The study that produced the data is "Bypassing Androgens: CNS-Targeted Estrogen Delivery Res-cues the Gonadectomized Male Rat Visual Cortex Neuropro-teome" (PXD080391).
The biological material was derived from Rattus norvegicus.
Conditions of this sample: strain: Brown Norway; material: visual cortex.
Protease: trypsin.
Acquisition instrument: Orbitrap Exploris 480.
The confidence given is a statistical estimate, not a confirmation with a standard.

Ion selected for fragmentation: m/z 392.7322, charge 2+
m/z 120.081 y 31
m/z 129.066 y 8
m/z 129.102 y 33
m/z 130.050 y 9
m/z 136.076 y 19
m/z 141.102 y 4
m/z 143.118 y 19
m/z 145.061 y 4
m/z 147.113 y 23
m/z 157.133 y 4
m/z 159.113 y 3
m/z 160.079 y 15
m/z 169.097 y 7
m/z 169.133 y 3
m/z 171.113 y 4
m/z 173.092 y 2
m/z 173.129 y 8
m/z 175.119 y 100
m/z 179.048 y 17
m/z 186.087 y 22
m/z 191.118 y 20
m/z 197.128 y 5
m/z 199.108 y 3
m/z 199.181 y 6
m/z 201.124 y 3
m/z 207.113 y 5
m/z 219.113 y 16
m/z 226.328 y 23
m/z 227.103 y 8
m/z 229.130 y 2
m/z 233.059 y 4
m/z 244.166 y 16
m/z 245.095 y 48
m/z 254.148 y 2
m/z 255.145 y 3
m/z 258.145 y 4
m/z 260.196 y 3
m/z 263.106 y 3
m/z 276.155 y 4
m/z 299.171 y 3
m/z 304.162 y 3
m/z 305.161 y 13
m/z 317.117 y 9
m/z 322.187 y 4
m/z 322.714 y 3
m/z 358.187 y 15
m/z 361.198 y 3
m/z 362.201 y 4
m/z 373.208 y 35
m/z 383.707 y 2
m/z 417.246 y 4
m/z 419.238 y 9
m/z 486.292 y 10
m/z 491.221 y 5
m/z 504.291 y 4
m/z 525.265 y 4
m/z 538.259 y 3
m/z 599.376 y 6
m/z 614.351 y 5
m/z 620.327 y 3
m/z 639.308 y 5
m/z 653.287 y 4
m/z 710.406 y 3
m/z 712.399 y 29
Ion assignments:
- 147.113: y_1 +K
- 276.155: y_2 +E
- 373.208: y_3 +P
- 486.292: y_4 +L
- 599.376: y_5 +I
- 186.087: b_2 +GQ
- 299.171: b_3 +I
- 129.102: y_1-H2O
- 258.145: y_2-H2O
- 710.406: y_6-NH3
Match: GQILPEK, very high
Modifications: none | Calculated mass: 783.4491 Da | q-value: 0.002 | Measured neutral mass: 783.450 Da | Stretches of unproven order: G1-Q2